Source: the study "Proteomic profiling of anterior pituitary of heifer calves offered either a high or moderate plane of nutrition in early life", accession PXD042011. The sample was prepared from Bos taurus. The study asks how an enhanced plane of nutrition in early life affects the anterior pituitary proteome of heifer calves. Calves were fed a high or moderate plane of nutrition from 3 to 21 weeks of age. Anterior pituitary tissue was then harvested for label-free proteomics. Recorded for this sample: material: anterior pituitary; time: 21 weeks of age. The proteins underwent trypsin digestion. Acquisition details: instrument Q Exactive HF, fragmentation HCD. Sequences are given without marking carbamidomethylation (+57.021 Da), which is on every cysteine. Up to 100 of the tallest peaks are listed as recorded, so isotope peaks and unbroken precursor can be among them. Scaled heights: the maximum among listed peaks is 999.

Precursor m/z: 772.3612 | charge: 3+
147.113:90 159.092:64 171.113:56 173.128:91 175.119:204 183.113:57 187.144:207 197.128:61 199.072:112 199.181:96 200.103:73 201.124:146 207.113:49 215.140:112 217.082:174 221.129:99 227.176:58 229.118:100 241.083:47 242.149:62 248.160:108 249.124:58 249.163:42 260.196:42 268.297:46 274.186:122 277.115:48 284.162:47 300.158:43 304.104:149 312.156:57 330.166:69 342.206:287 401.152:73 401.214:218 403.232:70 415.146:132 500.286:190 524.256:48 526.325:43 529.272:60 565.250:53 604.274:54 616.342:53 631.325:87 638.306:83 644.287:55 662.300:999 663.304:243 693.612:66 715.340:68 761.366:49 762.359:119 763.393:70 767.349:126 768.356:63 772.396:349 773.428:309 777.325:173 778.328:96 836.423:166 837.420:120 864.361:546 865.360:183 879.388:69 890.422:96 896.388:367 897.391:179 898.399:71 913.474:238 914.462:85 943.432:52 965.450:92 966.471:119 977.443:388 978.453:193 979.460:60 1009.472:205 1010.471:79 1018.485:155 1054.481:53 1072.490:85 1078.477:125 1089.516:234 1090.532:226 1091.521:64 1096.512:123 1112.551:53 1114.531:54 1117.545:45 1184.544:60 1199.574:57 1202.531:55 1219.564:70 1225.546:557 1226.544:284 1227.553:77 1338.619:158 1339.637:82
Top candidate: RGYFNEELSEILSDPSDDTK
Reliability: very high
Elemental formula: C99H151N25O39; Monoisotopic mass: 2314.0601 Da; Precursor mass error: +0.7 ppm; Share of listed intensity explained: 55%
Fragment matches: 147.113: y1 | 248.160: y2 | 565.250: y5 | 662.300: y6 | 777.325: y7 | 864.361: y8 | 977.443: y9 | 1090.532: y10 | 1219.564: y11 | 524.256: b4 | 638.306: b5 | 767.349: b6 | 896.388: b7 | 1009.472: b8 | 1096.512: b9 | 1225.546: b10 | 1338.619: b11 | 644.287: y6-H2O | 1202.531: y11-NH3 | 604.274: b10-H2O++ | 761.366: b13-NH3++ | 173.128: internal-LS-CO | 183.113: internal-LS-H2O | 199.072: internal-SE-H2O | 199.181: internal-IL-CO | 201.124: internal-LS | 217.082: internal-SE | 227.176: internal-IL | 312.156: internal-ELS-H2O | 330.166: internal-ELS | 415.146: internal-DPSD | 249.163: y2 isotope | 663.304: y6 isotope | 768.356: b6 isotope | 778.328: y7 isotope | 865.360: y8 isotope | 897.391: b7 isotope | 898.399: b7 2nd isotope | 978.453: y9 isotope | 979.460: y9 2nd isotope | 1010.471: b8 isotope | 1226.544: b10 isotope | 1227.553: b10 2nd isotope
Probable co-eluting peptide: LDLIAQQMMPEVR [z=2] - 175.119: y1 | 229.118: b2 | 274.186: y2 | 342.206: b3 | 403.232: y3 | 500.286: y4 | 526.325: b5 | 631.325: y5 | 762.359: y6 | 890.422: y7 | 1018.485: y8 | 1089.516: y9